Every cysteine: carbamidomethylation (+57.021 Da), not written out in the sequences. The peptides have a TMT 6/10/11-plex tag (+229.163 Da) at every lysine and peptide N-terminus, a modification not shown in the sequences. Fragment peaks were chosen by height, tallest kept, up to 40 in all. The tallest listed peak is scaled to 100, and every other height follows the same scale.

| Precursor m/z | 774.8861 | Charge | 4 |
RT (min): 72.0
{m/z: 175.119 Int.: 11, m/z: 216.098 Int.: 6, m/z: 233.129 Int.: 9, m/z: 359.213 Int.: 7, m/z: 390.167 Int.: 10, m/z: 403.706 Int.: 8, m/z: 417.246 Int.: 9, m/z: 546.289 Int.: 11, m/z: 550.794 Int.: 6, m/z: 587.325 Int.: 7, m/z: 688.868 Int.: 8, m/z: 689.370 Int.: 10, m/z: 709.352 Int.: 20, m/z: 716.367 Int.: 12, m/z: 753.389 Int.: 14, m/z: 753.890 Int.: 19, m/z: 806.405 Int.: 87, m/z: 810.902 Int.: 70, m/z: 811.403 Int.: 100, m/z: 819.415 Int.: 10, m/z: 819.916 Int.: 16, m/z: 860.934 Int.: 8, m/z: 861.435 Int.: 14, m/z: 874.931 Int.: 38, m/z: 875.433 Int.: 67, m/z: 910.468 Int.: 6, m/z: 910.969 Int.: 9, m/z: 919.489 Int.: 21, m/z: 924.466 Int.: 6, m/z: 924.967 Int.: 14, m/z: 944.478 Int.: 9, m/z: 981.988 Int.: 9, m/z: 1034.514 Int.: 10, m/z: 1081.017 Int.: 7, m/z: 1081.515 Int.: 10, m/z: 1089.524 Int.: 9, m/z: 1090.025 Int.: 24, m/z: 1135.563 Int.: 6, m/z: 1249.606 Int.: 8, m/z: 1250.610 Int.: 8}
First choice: EVEEIDRYLEDQVNTDLPYEIER
P(correct): 99%
Formula: C132[13C]4H211N32[15N]O49 | Calculated monoisotopic mass: 3095.5138 Da | Mass error: +0.5 ppm | Taxon: Mus musculus
Peaks accounted for: 175.119 (y1); 216.098 (int(NT)); 359.213 (b1); 390.167 (int(PYE)); 403.706 (y6²⁺); 417.246 (y3); 546.289 (y4); 550.794 (b7²⁺); 587.325 (b3); 688.868 (b9²⁺); 689.370 (b9²⁺ M+1); 709.352 (y5); 716.367 (b4); 753.389 (b10²⁺); 753.890 (b10²⁺ M+1); 806.405 (y6); 810.902 (b11²⁺); 811.403 (b11²⁺ M+1); 874.931 (b12²⁺); 875.433 (b12²⁺ M+1); 919.489 (y7); 924.466 (b13²⁺); 924.967 (b13²⁺ M+1); 944.478 (b6); 1034.514 (y8); 1081.017 (b16-NH3²⁺); 1081.515 (b16-NH3²⁺ M+1); 1089.524 (b16²⁺); 1135.563 (y9); 1249.606 (y10); 1250.610 (y10 M+1)

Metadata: In terms of species, the sample is from Mus musculus. Experimental condition: run type: fraction series; material: liver; genotype: Hlcs floxed; time: 24 h fasted; tmt mix: eGFP-injected control and iCre-injected Hlcs liver knockout; fraction: 24. The digesting enzyme was trypsin. Acquisition: HCD on Orbitrap Fusion Lumos.